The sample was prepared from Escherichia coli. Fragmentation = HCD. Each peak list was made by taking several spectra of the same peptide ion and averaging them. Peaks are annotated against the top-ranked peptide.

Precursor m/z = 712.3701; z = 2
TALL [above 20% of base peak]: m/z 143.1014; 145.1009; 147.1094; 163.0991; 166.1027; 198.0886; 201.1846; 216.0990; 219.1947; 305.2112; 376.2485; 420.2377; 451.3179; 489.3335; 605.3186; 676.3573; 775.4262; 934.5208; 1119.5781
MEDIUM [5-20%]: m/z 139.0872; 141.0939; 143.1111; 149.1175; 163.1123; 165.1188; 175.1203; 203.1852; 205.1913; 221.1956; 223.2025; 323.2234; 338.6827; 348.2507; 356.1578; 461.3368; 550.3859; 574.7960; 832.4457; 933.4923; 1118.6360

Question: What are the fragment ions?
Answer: 420.2377 is b1 +(itraq8)-N(deam) | 605.3186 is b3 +GQ | 676.3573 is b4 +A | 775.4262 is b5 +V | 832.4457 is b6 +G | 933.4923 is b7 +T | 305.2112 is intact tag

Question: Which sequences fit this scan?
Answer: (itraq8)-N(deam)GQAVGTNTIGS
Probability correct: 99%

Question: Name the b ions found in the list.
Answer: b1, b3, b4, b5, b6 and b7.